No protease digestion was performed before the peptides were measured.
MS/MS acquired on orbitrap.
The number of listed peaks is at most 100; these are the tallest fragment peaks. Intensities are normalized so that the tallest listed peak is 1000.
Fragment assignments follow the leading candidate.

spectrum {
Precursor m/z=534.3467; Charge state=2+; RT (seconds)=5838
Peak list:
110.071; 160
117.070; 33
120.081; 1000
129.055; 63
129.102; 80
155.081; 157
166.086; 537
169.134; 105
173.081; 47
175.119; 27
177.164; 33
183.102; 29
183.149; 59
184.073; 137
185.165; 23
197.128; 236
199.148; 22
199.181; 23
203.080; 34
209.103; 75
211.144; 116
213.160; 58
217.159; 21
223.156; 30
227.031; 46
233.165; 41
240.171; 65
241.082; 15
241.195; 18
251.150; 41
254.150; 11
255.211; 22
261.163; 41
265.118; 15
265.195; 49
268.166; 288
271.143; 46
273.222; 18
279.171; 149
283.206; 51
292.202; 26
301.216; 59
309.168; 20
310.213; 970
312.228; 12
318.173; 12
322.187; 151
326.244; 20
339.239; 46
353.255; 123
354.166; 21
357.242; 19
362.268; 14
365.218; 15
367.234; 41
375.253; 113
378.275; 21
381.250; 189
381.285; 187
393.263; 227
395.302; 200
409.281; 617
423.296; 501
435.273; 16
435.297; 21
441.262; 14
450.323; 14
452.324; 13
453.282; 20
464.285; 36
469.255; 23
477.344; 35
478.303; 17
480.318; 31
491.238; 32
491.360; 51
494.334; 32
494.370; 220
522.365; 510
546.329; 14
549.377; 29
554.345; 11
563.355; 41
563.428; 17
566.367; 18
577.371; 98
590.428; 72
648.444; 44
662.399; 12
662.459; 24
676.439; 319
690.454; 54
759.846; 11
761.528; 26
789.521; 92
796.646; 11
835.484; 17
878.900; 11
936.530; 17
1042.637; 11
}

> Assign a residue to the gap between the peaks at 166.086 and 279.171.
Between the peaks lies a gap of 113.085, matching leucine or isoleucine (L/I), for which the residue mass is 113.084.

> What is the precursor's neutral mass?
Result 1066.679 Da; calc: (m/z − 1.00728) × 2.

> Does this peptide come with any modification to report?
Modifications to report: none.

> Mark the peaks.
120.081 F immonium; 155.081 internal PG; 166.086 y1; 169.134 internal PV-CO; 183.149 a2; 185.165 internal VL-CO; 197.128 internal PV; 211.144 b2; 213.160 internal VL; 254.150 internal VPG; 268.166 internal PGI; 279.171 y2; 292.202 b3-H2O; 310.213 b3; 312.228 internal VLV; 367.234 internal LVPG; 381.250 internal PGII; 395.302 a4; 409.281 internal PVLV; 423.296 b4; 494.370 a5; 522.365 b5; 546.329 y5; 563.355 internal PVLVPG; 648.444 a7; 676.439 b7; 761.528 a8; 789.521 b8

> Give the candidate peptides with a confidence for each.
IPVLVPGIIF
Probability: 99%
Alternative assignments: none found

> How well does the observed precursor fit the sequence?
The mass error is -0.2 ppm, as the calculated m/z is 534.3468.

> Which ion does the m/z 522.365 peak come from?
The peak at m/z 522.365 comes from b5, that is, the first 5 residues (IPVLV), charge 1+.

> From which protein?
Cullin-associated NEDD8-dissociated protein 1 (CAND1, Q86VP6), residues 473 to 482.

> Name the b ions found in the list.
b2, b3, b4, b5, b7 and b8.